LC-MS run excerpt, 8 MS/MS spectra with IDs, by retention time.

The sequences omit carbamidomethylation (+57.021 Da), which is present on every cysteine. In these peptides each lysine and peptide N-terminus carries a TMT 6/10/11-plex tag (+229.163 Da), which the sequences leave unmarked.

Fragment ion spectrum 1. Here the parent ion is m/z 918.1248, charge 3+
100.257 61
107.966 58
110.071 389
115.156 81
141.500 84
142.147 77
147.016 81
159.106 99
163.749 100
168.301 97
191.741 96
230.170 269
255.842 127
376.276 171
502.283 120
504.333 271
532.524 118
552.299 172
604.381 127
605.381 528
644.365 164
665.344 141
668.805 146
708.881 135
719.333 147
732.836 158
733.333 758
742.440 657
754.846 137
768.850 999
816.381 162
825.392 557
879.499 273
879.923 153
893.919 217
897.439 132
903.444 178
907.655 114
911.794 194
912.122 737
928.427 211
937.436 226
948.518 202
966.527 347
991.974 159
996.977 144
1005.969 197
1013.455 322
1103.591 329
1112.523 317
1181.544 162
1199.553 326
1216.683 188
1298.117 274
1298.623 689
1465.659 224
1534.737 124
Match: GNTYTCSVSHEALHSHHTQK 99%
Peaks accounted for:
| m/z | ion |
|---|---|
| 110.071 | imm H |
| 230.170 | intact tag |
| 376.276 | y1 |
| 502.283 | b3 |
| 504.333 | y2 |
| 552.299 | y7^2 |
| 605.381 | y3 |
| 644.365 | y9^2 |
| 665.344 | b4 |
| 668.805 | b10^2 |
| 708.881 | y10^2 |
| 733.333 | b11^2 |
| 742.440 | y4 |
| 768.850 | b12^2 |
| 816.381 | b13-H2O^2 |
| 825.392 | b13^2 |
| 879.499 | y5 |
| 893.919 | b14^2 |
| 912.122 | precursor-H2O^3 |
| 928.427 | b15-H2O^2 |
| 937.436 | b15^2 |
| 948.518 | y6-H2O |
| 966.527 | y6 |
| 1005.969 | b16^2 |
| 1013.455 | b7 |
| 1103.591 | y7 |
| 1112.523 | b8 |
| 1181.544 | b9-H2O |
| 1199.553 | b9 |
| 1216.683 | y8 |
| 1465.659 | b11 |

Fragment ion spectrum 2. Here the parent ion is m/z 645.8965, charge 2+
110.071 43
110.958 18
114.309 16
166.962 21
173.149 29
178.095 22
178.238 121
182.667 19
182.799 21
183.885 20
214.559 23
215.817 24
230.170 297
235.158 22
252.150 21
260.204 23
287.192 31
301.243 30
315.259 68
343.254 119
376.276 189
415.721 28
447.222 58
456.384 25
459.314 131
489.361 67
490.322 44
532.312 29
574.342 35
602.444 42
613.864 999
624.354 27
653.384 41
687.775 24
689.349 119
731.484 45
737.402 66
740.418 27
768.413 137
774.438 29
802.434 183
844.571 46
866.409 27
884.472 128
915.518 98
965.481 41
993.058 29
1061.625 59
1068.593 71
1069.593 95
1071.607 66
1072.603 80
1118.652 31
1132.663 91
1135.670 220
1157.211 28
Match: GCLELIK 99%
Peaks accounted for:
| m/z | ion |
|---|---|
| 230.170 | intact tag |
| 287.192 | b1 |
| 376.276 | y1 |
| 447.222 | b2 |
| 489.361 | y2 |
| 532.312 | a3 |
| 602.444 | y3 |
| 689.349 | b4 |
| 731.484 | y4 |
| 774.438 | a5 |
| 802.434 | b5 |
| 844.571 | y5 |
| 915.518 | b6 |

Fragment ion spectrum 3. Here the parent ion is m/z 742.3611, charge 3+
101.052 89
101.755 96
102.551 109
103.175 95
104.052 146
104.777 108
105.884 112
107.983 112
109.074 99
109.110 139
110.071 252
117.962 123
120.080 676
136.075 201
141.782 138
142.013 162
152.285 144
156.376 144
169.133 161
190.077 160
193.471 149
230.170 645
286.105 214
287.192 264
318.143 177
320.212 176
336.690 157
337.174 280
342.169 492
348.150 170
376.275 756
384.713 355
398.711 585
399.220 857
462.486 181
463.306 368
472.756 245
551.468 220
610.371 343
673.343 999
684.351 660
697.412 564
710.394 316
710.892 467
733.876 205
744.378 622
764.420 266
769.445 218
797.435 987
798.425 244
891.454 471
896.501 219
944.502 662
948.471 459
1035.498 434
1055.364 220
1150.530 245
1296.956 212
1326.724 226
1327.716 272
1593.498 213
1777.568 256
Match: HSTELFMDSGFAPLCQR 99%
Peaks accounted for:
| m/z | ion |
|---|---|
| 104.052 | imm M |
| 110.071 | imm H |
| 120.080 | imm F |
| 230.170 | intact tag |
| 337.174 | y5^2 |
| 399.220 | b5^2 |
| 472.756 | b6^2 |
| 673.343 | y5 |
| 684.351 | b4 |
| 744.378 | y6 |
| 769.445 | a5 |
| 797.435 | b5 |
| 891.454 | y7 |
| 944.502 | b6 |
| 948.471 | y8 |
| 1035.498 | y9 |
| 1150.530 | y10 |

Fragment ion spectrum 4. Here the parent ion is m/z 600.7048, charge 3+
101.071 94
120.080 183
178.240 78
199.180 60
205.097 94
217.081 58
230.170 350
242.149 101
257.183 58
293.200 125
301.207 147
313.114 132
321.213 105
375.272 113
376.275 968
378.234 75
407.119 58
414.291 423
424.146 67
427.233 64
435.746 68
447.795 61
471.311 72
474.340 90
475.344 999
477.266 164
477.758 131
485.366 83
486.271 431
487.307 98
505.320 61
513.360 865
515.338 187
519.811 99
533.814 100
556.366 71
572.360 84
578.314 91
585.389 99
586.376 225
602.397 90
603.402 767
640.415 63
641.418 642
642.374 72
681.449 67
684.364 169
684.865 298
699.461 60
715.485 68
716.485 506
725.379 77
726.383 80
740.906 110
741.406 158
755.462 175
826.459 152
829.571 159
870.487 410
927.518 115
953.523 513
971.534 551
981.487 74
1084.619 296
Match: ALVQNDTLLQVK 99%
Peaks accounted for:
| m/z | ion |
|---|---|
| 101.071 | imm Q |
| 217.081 | int DT |
| 230.170 | intact tag |
| 242.149 | int LQ |
| 301.207 | b1 |
| 376.275 | y1 |
| 414.291 | b2 |
| 475.344 | y2 |
| 485.366 | a3 |
| 513.360 | b3 |
| 585.389 | y3-H2O |
| 586.376 | y3-NH3 |
| 603.402 | y3 |
| 641.418 | b4 |
| 699.461 | y4-NH3 |
| 716.485 | y4 |
| 755.462 | b5 |
| 829.571 | y5 |
| 870.487 | b6 |
| 953.523 | b7-H2O |
| 971.534 | b7 |
| 1084.619 | b8 |

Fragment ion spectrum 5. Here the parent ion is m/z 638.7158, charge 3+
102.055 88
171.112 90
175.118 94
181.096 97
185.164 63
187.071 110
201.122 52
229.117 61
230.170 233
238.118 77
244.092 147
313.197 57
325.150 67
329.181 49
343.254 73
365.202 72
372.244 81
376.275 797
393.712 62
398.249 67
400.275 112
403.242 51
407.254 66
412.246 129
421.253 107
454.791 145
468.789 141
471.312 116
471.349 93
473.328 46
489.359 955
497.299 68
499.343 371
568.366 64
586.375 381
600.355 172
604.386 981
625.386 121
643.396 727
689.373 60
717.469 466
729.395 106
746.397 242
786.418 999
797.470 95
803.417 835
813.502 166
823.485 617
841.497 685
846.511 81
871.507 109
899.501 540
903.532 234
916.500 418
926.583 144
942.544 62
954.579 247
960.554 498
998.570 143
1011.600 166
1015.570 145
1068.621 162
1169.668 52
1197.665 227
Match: IGVSGPTLGGELDLK 99%
Peaks accounted for:
| m/z | ion |
|---|---|
| 102.055 | imm E |
| 171.112 | int LG |
| 187.071 | int GE |
| 201.122 | int LD-CO |
| 229.117 | int LD |
| 230.170 | intact tag |
| 244.092 | int GGE |
| 329.181 | int TLGG |
| 343.254 | b1 |
| 376.275 | y1 |
| 400.275 | b2 |
| 471.349 | a3 |
| 489.359 | y2 |
| 499.343 | b3 |
| 568.366 | b4-H2O |
| 586.375 | b4 |
| 604.386 | y3 |
| 625.386 | b5-H2O |
| 643.396 | b5 |
| 717.469 | y4 |
| 813.502 | a7 |
| 823.485 | b7-H2O |
| 841.497 | b7 |
| 846.511 | y5 |
| 903.532 | y6 |
| 926.583 | a8 |
| 942.544 | y7-H2O |
| 954.579 | b8 |
| 960.554 | y7 |
| 1011.600 | b9 |
| 1068.621 | b10 |
| 1169.668 | a11 |
| 1197.665 | b11 |

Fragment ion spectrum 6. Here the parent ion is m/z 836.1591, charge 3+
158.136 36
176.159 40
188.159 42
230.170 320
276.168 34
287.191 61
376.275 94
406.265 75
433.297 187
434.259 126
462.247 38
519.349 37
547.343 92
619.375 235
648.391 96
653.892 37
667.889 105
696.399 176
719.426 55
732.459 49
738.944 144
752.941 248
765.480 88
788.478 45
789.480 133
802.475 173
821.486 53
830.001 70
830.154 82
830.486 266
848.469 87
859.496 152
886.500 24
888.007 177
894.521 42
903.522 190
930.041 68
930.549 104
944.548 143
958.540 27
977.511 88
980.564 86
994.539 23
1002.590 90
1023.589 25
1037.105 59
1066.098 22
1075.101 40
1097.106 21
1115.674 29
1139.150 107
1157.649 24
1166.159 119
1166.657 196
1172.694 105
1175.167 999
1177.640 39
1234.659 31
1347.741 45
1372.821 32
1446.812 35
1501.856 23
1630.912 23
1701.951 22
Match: GFLTAEEKGLVNGLWGK 99%
Peaks accounted for:
| m/z | ion |
|---|---|
| 230.170 | intact tag |
| 287.191 | b1 |
| 376.275 | y1 |
| 406.265 | a2 |
| 433.297 | y2 |
| 434.259 | b2 |
| 519.349 | a3 |
| 547.343 | b3 |
| 619.375 | y3 |
| 648.391 | b4 |
| 667.889 | b8^2 |
| 696.399 | b9^2 |
| 719.426 | b5 |
| 732.459 | y4 |
| 752.941 | b10^2 |
| 765.480 | y10^2 |
| 789.480 | y5 |
| 802.475 | b11^2 |
| 821.486 | y11-NH3^2 |
| 830.001 | y11^2 |
| 830.154 | precursor-H2O^3 |
| 830.486 | precursor-NH3^3 |
| 848.469 | b6 |
| 859.496 | b12^2 |
| 886.500 | y6-NH3 |
| 888.007 | b13^2 |
| 894.521 | y12^2 |
| 903.522 | y6 |
| 930.041 | y13^2 |
| 930.549 | y13^2 M+1 |
| 944.548 | b14^2 |
| 977.511 | b7 |
| 980.564 | y14^2 |
| 1002.590 | y7 |
| 1037.105 | y15^2 |
| 1066.098 | b16^2 |
| 1115.674 | y8 |
| 1172.694 | y9 |

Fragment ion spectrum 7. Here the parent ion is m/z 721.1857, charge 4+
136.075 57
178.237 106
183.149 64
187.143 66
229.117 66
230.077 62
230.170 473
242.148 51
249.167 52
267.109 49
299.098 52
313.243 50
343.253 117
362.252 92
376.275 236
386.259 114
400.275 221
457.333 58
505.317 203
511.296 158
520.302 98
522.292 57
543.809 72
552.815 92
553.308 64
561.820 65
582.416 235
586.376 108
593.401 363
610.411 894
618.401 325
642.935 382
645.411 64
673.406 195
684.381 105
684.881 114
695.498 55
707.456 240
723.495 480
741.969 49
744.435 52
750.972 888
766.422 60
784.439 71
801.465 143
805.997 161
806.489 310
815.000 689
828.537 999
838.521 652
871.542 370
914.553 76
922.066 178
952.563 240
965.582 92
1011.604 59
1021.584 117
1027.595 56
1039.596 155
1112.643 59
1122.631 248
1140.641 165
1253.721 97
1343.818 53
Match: IGPILDNSTLQSEVKPILEK 99%
Peaks accounted for:
| m/z | ion |
|---|---|
| 229.117 | int LD |
| 230.077 | int DN |
| 230.170 | intact tag |
| 242.148 | int LQ |
| 343.253 | b1 |
| 376.275 | y1 |
| 400.275 | b2 |
| 457.333 | int VK |
| 505.317 | y2 |
| 582.416 | a4 |
| 586.376 | int EVK |
| 593.401 | y6^2 |
| 610.411 | b4 |
| 618.401 | y3 |
| 642.935 | y7^2 |
| 673.406 | int SEVK |
| 695.498 | a5 |
| 707.456 | y8^2 |
| 723.495 | b5 |
| 741.969 | y9-H2O^2 |
| 750.972 | y9^2 |
| 805.997 | y10-H2O^2 |
| 806.489 | y10-NH3^2 |
| 815.000 | y10^2 |
| 828.537 | y5 |
| 838.521 | b6 |
| 871.542 | y11^2 |
| 922.066 | y12^2 |
| 952.563 | b7 |
| 965.582 | y13^2 |
| 1011.604 | a8 |
| 1021.584 | b8-H2O |
| 1027.595 | b15^2 |
| 1039.596 | b8 |
| 1112.643 | a9 |
| 1122.631 | b9-H2O |
| 1140.641 | b9 |
| 1253.721 | b10 |

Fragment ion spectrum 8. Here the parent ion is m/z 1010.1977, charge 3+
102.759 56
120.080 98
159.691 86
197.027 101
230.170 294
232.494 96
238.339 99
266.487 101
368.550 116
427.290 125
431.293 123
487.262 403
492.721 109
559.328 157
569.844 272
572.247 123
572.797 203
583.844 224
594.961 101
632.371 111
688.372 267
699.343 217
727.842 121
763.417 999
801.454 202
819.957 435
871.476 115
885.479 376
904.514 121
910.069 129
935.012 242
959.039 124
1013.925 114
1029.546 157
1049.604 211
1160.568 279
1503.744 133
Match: FFKPGMPFDLMVFVTNPDGSPAR 90%
Peaks accounted for:
| m/z | ion |
|---|---|
| 120.080 | imm F |
| 230.170 | intact tag |
| 487.262 | y5 |
| 583.844 | b6^2 |
| 632.371 | b7^2 |
| 699.343 | y7 |
| 763.417 | b9^2 |
| 819.957 | b10^2 |
| 885.479 | b11^2 |
| 935.012 | b12^2 |
| 1160.568 | y11 |

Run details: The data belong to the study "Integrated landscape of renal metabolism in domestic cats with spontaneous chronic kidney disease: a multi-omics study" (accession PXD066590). Sample species: Felis catus. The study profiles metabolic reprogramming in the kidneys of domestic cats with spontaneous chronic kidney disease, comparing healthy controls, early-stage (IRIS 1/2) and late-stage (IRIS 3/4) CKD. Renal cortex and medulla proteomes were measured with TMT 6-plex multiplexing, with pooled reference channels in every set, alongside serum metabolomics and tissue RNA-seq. Sample details: material: kidney medulla. enzyme=trypsin. The experiment used Orbitrap Fusion Lumos as its mass spectrometer.